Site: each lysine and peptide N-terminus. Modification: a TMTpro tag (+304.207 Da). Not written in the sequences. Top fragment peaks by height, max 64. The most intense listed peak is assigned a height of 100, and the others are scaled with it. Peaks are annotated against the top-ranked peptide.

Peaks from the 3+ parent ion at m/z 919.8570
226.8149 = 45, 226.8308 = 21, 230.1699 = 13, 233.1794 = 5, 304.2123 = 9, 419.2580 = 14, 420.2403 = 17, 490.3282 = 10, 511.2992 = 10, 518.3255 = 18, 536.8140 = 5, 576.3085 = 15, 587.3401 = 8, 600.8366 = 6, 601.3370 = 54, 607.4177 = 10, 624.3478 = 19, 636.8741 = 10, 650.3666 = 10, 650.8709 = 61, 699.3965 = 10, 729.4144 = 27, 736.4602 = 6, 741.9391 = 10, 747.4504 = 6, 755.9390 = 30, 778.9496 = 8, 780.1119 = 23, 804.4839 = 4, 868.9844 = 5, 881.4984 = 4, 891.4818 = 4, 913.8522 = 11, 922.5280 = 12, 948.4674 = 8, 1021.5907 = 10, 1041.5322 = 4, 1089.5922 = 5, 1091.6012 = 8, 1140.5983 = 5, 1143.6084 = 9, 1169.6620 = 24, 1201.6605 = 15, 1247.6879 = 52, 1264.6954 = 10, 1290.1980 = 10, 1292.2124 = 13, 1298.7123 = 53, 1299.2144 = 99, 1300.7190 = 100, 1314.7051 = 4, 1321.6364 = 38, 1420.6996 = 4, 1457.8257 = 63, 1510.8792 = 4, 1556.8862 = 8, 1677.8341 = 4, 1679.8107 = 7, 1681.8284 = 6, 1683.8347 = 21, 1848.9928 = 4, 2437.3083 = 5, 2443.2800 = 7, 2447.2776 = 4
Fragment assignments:
607.4177	y2
304.2123	y2^2
736.4602	y3
922.5280	y5
1021.5907	y6
511.2992	y6^2
1247.6879	y8
624.3478	y8^2
1457.8257	y10
729.4144	y10^2
1556.8862	y11
778.9496	y11^2
1848.9928	y13
1169.6620	y15^2
780.1119	y15^3
420.2403	b1
536.8140	b4^2
1201.6605	b5
601.3370	b5^2
650.8709	b6^2
699.3965	b7^2
1510.8792	b8
755.9390	b8^2
868.9844	b10^2
1292.2124	b15^2
913.8522	parent-18^3
490.3282	internal GK
Top hit: DGKYEVPLPEVGEEKR (confident, 99%)
Mods: only the fixed ones
Elemental formula: C105[13C]21H204N24[15N]6O37
Calculated mass: 2756.5530 Da
Mass error: -1.4 ppm
Observed mass: 2756.549 Da
Likely co-fragmented peptide: NVPFESGIDSVGSAR (2+, m/z 919.98): b2 518.3255, y6 576.3085, b5 891.4818, y10 948.4674, y13 1321.6364, y14 1420.6996

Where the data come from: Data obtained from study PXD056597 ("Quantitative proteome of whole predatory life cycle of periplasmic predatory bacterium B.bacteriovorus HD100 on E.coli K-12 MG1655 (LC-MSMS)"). Sample origin: Bdellovibrio bacteriovorus HD100. Experimental condition: strain: HD100 and K-12 MG1655; material: cell pellet; genotype: wild type; medium: Ca/HEPES buffer. The protease here was trypsin. The measurements were made on Orbitrap Fusion Lumos.